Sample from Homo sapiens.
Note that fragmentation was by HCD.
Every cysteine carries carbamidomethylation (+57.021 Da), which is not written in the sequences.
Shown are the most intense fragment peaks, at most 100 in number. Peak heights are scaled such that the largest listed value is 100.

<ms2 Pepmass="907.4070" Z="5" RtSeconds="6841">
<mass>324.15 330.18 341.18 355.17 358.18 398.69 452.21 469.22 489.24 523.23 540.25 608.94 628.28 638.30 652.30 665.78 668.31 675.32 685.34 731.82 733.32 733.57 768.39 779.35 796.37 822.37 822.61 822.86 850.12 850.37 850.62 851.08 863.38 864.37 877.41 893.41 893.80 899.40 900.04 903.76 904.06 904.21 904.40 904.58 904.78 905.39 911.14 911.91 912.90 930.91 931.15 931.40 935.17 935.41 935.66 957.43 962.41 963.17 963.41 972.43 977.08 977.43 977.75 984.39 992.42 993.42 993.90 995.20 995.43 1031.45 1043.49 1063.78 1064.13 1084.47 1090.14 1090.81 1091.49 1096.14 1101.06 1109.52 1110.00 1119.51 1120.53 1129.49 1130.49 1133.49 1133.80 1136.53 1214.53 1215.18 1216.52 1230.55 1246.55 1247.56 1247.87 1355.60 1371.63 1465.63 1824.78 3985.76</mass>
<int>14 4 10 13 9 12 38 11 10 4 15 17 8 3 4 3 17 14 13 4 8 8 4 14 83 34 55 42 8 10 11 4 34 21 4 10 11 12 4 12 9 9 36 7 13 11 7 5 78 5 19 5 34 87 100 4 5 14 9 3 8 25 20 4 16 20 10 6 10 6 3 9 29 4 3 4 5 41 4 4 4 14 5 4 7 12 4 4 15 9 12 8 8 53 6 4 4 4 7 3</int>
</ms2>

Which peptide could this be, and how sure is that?
APWGQQQPPEQPPYPHHQGGPPHCPPWNNSHEGMWGEQR [99%]

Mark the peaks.
796.37 [b7]; 912.90 [y15++]; 1247.56 [b11]; 1096.14 [y28+++]; 452.21 [int(QPPE)]; 863.38 [y7]; 864.37 [y14++]; 668.31 [b6]; 608.94 [y15+++]; 992.42 [y8]; 540.25 [b5]; 324.15 [int(PPE)]; 1119.51 [b10]; 779.35 [b7-NH3]; 675.32 [y5]; 1216.52 [y10]; 903.76 [b24+++]; 469.22 [int(PWGQ)]; 489.24 [y4]; 893.41 [b8]; 1063.78 [y27+++]; 358.18 [int(PPY)]; 1246.55 [y32+++]; 977.08 [y25+++]; 1230.55 [b11-NH3]; 1824.78 [y15]; 1031.45 [y26+++]; 984.39 [y16-NH3++]; 523.23 [b5-NH3]; 1129.49 [y9]; 1109.52 [b20++]; 665.78 [y11++]; 1043.49 [b18-H2O++]

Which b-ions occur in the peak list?
b5, b6, b7, b8, b10, b11, b20 and b24.